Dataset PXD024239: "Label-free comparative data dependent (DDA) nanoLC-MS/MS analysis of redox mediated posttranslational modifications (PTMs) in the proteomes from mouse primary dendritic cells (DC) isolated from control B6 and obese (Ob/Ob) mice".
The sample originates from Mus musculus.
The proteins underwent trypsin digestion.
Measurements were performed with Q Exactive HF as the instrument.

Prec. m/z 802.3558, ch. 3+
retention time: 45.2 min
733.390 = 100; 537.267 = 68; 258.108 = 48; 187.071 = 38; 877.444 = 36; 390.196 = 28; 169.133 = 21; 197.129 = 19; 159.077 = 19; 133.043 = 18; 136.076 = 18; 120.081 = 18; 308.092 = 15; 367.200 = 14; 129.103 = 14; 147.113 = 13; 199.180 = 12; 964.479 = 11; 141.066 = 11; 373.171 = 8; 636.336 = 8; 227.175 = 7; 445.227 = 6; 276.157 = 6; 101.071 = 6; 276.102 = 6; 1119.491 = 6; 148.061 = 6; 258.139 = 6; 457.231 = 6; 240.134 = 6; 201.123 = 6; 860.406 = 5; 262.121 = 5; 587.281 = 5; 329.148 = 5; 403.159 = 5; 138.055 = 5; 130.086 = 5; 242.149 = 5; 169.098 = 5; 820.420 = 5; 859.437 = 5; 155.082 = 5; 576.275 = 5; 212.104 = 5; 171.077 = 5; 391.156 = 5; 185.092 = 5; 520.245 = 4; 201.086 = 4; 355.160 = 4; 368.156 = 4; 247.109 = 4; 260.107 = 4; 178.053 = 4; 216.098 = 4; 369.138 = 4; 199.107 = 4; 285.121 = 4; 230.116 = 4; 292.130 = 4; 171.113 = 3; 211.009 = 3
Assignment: GEAM(+15.99)QYDLSTTGGNSGSPVFNEK
How sure: very strong, 99%
PTMs: oxidation on M4
Elemental formula: C100H153N27O40S
Precursor error: -1.4 ppm
Share of listed intensity explained: 76%
Backbone bonds with an ion: 11 of 22
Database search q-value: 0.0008
Organism: Staphylococcus aureus
Precursor neutral mass: 2404.046 Da
Order taken from the database: G1-E2, M4-N14
Annotation: 101.071 (Q immonium) | 120.081 (F immonium) | 129.103 (y1-H2O) | 130.086 (y1-NH3) | 136.076 (Y immonium) | 147.113 (y1) | 159.077 (a2) | 169.133 (int(PV-CO)) | 185.092 (int(SP)) | 187.071 (b2) | 197.129 (int(PV)) | 201.086 (int(EA)) | 201.123 (int(LS)) | 216.098 (int(TGG)) | 230.116 (a3) | 258.108 (b3) | 262.121 (int(FN)) | 276.102 (int(M(+15.99)Q)) | 276.157 (y2) | 292.130 (int(QY)) | 329.148 (int(SGSP)) | 367.200 (y6 2+) | 373.171 (y3-NH3) | 390.196 (y3) | 520.245 (y4-NH3) | 537.267 (y4) | 587.281 (int(PVFNE)) | 636.336 (y5) | 733.390 (y6) | 820.420 (y7) | 859.437 (y8-H2O) | 860.406 (y8-NH3) | 877.444 (y8) | 964.479 (y9)